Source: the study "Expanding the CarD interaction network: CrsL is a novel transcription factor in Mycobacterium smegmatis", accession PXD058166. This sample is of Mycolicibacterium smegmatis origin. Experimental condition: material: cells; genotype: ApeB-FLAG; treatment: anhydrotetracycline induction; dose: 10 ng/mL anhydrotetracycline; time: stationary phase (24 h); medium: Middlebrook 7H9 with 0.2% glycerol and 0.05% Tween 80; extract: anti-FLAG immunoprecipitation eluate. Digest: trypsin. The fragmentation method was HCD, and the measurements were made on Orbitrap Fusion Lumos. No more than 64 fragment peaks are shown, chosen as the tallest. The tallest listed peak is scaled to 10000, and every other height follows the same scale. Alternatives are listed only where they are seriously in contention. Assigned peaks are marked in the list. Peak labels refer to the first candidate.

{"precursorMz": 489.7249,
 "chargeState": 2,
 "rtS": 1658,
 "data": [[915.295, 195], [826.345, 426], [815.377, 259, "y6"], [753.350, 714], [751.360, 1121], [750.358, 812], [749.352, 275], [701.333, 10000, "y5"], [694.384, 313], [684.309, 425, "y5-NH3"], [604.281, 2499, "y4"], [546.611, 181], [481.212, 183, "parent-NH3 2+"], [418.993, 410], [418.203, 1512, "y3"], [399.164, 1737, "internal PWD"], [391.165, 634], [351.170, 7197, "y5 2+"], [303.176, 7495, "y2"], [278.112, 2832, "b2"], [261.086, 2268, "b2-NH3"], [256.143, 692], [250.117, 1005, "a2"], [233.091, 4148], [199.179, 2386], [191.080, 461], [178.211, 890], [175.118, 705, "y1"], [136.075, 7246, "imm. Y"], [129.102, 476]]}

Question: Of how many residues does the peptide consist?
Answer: 7 residues long.

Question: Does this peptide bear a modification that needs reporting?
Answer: No modification to report.

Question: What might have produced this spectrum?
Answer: YNPWDQR (confidence 99%)

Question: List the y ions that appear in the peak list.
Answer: y1, y2, y3, y4, y5 and y6.